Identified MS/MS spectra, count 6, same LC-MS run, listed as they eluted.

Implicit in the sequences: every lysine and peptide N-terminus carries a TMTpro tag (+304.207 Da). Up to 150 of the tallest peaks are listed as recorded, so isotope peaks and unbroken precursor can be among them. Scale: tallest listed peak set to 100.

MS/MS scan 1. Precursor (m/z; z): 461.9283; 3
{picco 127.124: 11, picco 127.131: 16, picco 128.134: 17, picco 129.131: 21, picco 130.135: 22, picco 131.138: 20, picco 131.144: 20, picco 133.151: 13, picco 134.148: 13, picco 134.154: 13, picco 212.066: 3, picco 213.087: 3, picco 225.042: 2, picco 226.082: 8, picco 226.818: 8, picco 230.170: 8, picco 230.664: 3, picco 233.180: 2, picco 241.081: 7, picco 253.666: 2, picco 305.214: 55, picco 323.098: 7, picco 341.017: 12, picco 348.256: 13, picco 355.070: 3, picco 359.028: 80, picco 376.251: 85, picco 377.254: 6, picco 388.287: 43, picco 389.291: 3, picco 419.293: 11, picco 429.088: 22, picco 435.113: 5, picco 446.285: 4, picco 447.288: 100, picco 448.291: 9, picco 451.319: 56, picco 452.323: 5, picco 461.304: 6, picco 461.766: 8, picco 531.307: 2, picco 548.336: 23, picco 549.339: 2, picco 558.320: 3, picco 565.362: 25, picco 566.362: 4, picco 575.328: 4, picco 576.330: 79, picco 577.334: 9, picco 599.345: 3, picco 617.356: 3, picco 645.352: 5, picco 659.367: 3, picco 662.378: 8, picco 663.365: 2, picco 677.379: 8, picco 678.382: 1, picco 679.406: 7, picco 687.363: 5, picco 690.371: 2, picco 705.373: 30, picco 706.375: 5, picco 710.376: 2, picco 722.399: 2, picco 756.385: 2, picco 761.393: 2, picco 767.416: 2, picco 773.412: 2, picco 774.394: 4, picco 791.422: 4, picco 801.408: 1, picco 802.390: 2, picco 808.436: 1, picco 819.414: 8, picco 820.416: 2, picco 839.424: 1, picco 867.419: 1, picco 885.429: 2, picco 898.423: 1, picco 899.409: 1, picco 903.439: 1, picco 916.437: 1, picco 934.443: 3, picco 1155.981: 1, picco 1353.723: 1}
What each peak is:
  127.124 reporter
  127.131 reporter
  128.134 reporter
  129.131 reporter
  130.135 reporter
  131.138 reporter
  131.144 reporter
  133.151 reporter
  134.148 reporter
  134.154 reporter
  305.214 intact tag
  348.256 a1
  376.251 b1
  377.254 b1 13C
  419.293 a2
  447.288 b2
  448.291 b2 13C
  451.319 y1
  452.323 y1 13C
  548.336 a3
  549.339 a3 13C
  558.320 b3-H2O
  565.362 y2
  566.362 y2 13C
  576.330 b3
  577.334 b3 13C
  662.378 y3-NH3
  677.379 a4
  678.382 a4 13C
  679.406 y3
  687.363 b4-H2O
  705.373 b4
  706.375 b4 13C
  791.422 y4-NH3
  801.408 b5-H2O
  802.390 b5-NH3
  819.414 b5
  820.416 b5 13C
  916.437 b6-NH3
Putative peptide: AAEENNK, secure, 99%
Formula: C46[13C]14H100N12[15N]4O20; Monoisotopic mass: 1382.7651 Da; Share of listed intensity explained: 71%; Cleavages seen: 6 of 6; Protein match: Ribosome-binding ATPase YchF (ychF, Q6MJR2)

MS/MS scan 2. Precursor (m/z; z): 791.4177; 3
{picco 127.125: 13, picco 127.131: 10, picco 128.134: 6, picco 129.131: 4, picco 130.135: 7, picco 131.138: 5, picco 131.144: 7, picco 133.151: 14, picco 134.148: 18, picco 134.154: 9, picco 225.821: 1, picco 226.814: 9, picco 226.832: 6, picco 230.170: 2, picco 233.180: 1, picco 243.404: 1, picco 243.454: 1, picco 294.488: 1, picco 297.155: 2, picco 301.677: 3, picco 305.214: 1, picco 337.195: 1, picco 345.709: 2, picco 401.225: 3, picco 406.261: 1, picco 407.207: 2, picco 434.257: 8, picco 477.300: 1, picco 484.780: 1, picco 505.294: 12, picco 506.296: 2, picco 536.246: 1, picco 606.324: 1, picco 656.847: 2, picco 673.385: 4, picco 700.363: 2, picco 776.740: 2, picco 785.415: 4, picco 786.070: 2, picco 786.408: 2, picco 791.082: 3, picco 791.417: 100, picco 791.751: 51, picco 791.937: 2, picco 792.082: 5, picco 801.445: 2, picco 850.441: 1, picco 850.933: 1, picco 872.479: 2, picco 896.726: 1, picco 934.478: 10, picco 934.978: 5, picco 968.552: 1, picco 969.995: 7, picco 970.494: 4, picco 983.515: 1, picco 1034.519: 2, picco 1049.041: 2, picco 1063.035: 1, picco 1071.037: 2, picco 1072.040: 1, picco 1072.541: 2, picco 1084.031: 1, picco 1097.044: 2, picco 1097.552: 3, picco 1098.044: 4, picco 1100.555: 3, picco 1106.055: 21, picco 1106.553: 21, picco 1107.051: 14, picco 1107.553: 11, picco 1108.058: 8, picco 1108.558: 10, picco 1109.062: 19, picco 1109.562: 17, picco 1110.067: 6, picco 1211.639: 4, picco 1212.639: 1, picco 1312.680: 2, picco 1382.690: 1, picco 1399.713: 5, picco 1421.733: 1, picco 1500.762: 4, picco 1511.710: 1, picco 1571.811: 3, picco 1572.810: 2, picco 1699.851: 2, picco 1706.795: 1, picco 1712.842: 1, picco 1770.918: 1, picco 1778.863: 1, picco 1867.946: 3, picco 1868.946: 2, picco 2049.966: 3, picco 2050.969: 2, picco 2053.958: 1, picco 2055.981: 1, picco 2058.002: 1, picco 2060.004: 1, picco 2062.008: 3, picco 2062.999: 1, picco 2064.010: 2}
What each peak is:
  127.125 reporter
  127.131 reporter
  128.134 reporter
  129.131 reporter
  130.135 reporter
  131.138 reporter
  131.144 reporter
  133.151 reporter
  134.148 reporter
  134.154 reporter
  297.155 int PAQ
  305.214 intact tag
  406.261 a1
  407.207 y3
  434.257 b1
  477.300 a2
  484.780 y5(2+)
  505.294 b2
  506.296 b2 13C
  536.246 y4
  606.324 y8(2+)
  656.847 y9(2+)
  673.385 b4
  700.363 y10(2+)
  785.415 precursor-H2O(3+)
  791.417 precursor(3+)
  791.751 precursor(3+) 13C
  792.082 precursor(3+) 13C2
  801.445 b5
  850.441 y13(2+)
  872.479 b6
  934.478 y15(2+)
  934.978 y15(2+) 13C
  968.552 y5
  969.995 y16(2+)
  970.494 y16(2+) 13C
  983.515 b14(2+)
  1049.041 b15(2+)
  1211.639 y8
  1212.639 y8 13C
  1312.680 y9
  1382.690 y10-NH3
  1399.713 y10
  1500.762 y11
  1571.811 y12
  1572.810 y12 13C
  1699.851 y13
  1867.946 y15
  1868.946 y15 13C
Putative peptide: EAPAQATSTGGEKEMTR, secure, 99%
Formula: C86[13C]14H168N24[15N]4O35S; Monoisotopic mass: 2371.2299 Da; Share of listed intensity explained: 62%; Cleavages seen: 12 of 16; Protein match: carbonic anhydrase (Bd1735, Q6MMA1)

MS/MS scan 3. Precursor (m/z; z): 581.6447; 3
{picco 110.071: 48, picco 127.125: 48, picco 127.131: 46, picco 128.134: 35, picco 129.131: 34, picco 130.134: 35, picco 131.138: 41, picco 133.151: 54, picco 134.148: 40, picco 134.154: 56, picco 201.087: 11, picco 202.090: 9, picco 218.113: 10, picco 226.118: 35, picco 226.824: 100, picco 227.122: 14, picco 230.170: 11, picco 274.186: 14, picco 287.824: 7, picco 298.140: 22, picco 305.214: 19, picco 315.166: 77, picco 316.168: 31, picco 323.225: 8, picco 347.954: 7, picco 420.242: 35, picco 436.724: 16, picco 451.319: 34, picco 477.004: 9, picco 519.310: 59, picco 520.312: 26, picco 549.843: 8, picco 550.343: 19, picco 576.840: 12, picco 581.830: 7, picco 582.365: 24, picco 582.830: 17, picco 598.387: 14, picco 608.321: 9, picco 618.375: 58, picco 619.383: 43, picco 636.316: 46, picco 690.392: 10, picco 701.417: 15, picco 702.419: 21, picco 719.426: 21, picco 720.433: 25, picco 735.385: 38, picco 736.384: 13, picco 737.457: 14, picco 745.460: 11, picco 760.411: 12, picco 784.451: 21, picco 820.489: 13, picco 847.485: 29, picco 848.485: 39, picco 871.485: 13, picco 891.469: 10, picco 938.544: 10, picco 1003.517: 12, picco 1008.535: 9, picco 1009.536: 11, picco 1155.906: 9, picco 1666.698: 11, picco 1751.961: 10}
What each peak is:
  110.071 Imm-H
  127.125 reporter
  127.131 reporter
  128.134 reporter
  129.131 reporter
  130.134 reporter
  131.138 reporter
  133.151 reporter
  134.148 reporter
  134.154 reporter
  305.214 intact tag
  436.724 b5(2+)
  451.319 y1
  598.387 y2
  608.321 a3
  636.316 b3
  735.385 b4
  736.384 b4 13C
  784.451 y4
  871.485 y5
  1008.535 y6
  1009.536 y6 13C
Putative peptide: SDEVHSADFK, secure, 98%
Formula: C64[13C]14H121N15[15N]4O25; Monoisotopic mass: 1741.9132 Da; Share of listed intensity explained: 42%; Cleavages seen: 6 of 9; Protein match: DUF429 domain-containing protein (Bd1028, Q6MP38)
Probably co-isolated: DVVTQPQA, 2+, precursor 581.33. Ions: y2 218.113, y3 315.166, b2 519.310, b3 618.375, b4 719.426, b5 847.485

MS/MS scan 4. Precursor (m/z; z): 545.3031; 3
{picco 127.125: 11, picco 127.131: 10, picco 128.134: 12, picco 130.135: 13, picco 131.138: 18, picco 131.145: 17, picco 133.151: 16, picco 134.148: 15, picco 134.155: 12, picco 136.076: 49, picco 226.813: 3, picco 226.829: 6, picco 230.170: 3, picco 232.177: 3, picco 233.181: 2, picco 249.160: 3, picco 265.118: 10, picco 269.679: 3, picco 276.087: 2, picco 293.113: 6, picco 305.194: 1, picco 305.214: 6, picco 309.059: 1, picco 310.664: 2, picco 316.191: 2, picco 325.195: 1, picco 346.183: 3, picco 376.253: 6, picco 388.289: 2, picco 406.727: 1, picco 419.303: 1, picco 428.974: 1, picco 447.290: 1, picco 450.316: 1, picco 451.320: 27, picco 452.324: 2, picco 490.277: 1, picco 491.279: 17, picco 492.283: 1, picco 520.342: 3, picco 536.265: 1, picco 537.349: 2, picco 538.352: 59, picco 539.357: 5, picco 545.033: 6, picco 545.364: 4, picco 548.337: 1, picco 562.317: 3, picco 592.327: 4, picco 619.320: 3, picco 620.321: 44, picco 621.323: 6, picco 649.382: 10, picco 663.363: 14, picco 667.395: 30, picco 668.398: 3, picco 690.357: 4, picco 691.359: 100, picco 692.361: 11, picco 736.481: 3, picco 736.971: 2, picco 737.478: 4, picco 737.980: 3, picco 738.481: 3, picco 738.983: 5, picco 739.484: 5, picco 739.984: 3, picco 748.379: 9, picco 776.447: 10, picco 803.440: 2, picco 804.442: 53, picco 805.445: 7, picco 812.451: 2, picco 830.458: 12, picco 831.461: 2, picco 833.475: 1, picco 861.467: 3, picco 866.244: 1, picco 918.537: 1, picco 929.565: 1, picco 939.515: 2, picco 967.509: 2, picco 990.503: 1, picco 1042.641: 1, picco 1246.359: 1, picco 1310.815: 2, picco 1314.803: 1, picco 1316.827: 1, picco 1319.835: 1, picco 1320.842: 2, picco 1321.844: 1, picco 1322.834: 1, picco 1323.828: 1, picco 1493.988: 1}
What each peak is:
  127.125 reporter
  127.131 reporter
  128.134 reporter
  130.135 reporter
  131.138 reporter
  131.145 reporter
  133.151 reporter
  134.148 reporter
  134.155 reporter
  136.076 Imm-Y
  265.118 int YE-CO
  269.679 y2(2+)
  293.113 int YE
  305.214 intact tag
  325.195 y3-H2O(2+)
  376.253 b1
  406.727 y4-H2O(2+)
  451.320 y1
  452.324 y1 13C
  491.279 b2
  492.283 b2 13C
  520.342 y2-H2O
  538.352 y2
  539.357 y2 13C
  592.327 a3
  620.321 b3
  621.323 b3 13C
  649.382 y3-H2O
  663.363 a4
  667.395 y3
  668.398 y3 13C
  691.359 b4
  692.361 b4 13C
  776.447 a5
  804.442 b5
  805.445 b5 13C
  812.451 y4-H2O
  830.458 y4
  831.461 y4 13C
  939.515 a6
  967.509 b6
Putative peptide: ADEALYESK, secure, 99%
Formula: C60[13C]14H118N12[15N]4O24; Monoisotopic mass: 1632.8856 Da; Share of listed intensity explained: 84%; Cleavages seen: 8 of 8; Protein match: diguanylate cyclase (Bd1434, Q6MN29)

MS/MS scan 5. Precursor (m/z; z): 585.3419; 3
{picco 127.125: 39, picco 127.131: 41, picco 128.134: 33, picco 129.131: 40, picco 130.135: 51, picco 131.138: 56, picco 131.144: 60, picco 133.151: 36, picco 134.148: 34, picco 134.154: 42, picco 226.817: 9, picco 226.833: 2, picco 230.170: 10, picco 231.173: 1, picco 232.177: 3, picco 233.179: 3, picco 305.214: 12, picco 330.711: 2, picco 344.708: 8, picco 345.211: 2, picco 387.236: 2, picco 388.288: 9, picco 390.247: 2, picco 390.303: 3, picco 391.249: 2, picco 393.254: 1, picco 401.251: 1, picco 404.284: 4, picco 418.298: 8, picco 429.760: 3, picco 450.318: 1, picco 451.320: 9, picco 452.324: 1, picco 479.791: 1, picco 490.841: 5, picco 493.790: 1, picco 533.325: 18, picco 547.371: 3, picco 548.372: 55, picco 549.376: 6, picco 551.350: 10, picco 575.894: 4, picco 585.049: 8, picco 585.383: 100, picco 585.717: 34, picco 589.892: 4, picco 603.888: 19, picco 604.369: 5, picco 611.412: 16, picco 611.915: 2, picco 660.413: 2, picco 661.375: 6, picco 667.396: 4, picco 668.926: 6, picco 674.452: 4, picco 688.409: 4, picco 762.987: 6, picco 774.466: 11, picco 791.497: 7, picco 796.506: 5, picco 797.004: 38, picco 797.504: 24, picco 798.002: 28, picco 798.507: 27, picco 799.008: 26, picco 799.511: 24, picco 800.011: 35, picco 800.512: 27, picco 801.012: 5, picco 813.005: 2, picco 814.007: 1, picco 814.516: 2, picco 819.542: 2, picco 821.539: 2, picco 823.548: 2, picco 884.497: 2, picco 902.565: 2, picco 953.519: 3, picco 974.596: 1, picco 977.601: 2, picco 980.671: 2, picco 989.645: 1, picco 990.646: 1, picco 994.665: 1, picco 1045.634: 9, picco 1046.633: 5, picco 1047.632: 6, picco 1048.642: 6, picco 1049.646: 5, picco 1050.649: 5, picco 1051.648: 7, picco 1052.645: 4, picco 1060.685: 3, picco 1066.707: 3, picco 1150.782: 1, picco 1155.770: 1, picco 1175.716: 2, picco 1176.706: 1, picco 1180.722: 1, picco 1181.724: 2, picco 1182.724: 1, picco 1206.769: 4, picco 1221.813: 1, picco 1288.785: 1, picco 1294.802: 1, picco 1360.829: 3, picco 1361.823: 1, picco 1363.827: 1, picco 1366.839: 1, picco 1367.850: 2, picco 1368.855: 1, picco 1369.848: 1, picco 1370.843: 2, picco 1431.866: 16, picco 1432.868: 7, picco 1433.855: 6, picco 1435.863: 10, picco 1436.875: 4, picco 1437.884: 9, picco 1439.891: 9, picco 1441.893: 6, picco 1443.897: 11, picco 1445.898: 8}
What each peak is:
  127.125 reporter
  127.131 reporter
  128.134 reporter
  129.131 reporter
  130.135 reporter
  131.138 reporter
  131.144 reporter
  133.151 reporter
  134.148 reporter
  134.154 reporter
  305.214 intact tag
  344.708 b3(2+)
  345.211 b3(2+) 13C
  401.251 b4(2+)
  404.284 b1
  429.760 b5(2+)
  451.320 y1
  452.324 y1 13C
  493.790 b6(2+)
  551.350 b2
  660.413 a3
  667.396 y3
  688.409 b3
  953.519 y6
Putative peptide: VFHLGQTSEK, probable, 90%
Formula: C67[13C]14H130N16[15N]4O22; Monoisotopic mass: 1753.0020 Da; Share of listed intensity explained: 38%; Cleavages seen: 8 of 9; Protein match: Xaa-Pro aminopeptidase (B9G79_11905, A0A1Z3N9S9)

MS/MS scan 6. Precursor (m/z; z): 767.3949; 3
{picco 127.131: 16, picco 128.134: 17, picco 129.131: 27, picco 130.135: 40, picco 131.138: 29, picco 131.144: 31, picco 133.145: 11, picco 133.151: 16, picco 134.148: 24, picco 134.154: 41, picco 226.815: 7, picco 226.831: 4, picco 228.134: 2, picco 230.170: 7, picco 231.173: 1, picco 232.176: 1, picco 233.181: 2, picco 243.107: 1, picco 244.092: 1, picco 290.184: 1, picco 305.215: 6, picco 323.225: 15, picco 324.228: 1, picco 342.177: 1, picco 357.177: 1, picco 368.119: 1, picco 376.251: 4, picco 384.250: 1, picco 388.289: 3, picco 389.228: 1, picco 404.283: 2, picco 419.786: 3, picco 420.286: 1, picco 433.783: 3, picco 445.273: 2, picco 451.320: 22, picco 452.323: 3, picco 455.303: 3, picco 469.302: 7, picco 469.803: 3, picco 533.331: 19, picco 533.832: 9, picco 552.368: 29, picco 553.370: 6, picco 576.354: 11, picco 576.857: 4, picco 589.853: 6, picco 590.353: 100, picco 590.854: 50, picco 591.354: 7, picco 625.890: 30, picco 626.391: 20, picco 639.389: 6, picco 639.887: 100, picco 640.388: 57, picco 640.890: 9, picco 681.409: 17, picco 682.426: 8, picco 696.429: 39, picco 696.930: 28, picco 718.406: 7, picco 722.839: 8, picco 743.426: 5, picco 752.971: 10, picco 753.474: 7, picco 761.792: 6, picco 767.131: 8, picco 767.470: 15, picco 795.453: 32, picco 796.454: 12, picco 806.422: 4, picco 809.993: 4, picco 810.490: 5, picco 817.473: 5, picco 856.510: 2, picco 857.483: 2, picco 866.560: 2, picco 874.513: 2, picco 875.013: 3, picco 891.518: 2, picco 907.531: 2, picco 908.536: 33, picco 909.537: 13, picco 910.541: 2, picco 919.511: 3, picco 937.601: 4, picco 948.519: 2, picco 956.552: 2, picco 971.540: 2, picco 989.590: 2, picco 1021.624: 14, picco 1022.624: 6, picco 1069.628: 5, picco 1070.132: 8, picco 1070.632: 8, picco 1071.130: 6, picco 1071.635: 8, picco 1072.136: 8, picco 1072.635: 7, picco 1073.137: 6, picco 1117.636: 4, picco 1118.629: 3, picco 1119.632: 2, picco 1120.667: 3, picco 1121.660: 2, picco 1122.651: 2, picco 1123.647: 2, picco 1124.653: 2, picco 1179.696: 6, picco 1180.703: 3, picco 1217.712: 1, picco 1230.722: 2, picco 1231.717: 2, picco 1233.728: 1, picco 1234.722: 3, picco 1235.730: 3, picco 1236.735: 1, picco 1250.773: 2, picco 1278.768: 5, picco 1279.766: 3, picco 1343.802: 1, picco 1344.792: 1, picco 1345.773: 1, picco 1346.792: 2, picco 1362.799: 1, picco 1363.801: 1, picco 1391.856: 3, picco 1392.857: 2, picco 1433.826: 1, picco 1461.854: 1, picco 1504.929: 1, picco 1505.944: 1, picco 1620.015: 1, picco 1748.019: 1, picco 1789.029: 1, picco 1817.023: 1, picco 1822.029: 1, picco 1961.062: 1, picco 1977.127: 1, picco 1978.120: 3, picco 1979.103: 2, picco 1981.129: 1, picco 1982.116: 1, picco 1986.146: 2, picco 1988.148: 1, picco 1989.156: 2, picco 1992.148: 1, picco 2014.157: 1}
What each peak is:
  127.131 reporter
  128.134 reporter
  129.131 reporter
  130.135 reporter
  131.138 reporter
  131.144 reporter
  133.145 reporter
  133.151 reporter
  134.148 reporter
  134.154 reporter
  305.215 intact tag
  404.283 b1
  451.320 y1
  452.323 y1 13C
  718.406 b4
  722.839 b10(2+)
  743.426 y3
  817.473 b5
  856.510 y4
  948.519 b6
  971.540 y5
Putative peptide: VNAEVMEHDDLYEK, probable, 90%
Formula: C88[13C]14H160N20[15N]4O33S; Monoisotopic mass: 2299.1651 Da; Share of listed intensity explained: 25%; Cleavages seen: 8 of 13; Protein match: Serine aminopeptidase S33 domain-containing protein (Bd0878, Q6MPH6)

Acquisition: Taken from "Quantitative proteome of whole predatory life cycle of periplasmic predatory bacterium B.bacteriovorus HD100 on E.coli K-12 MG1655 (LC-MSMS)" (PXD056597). Sample: Bdellovibrio bacteriovorus HD100. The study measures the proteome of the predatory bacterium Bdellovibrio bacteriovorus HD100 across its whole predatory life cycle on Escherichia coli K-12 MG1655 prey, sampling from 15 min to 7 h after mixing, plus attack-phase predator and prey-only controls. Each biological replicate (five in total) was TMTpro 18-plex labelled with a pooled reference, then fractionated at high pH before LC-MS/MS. The sample: strain: HD100 and K-12 MG1655; material: cell pellet; genotype: wild type; medium: Ca/HEPES buffer. Peptides were generated by digestion with trypsin. MS used: Orbitrap Fusion Lumos.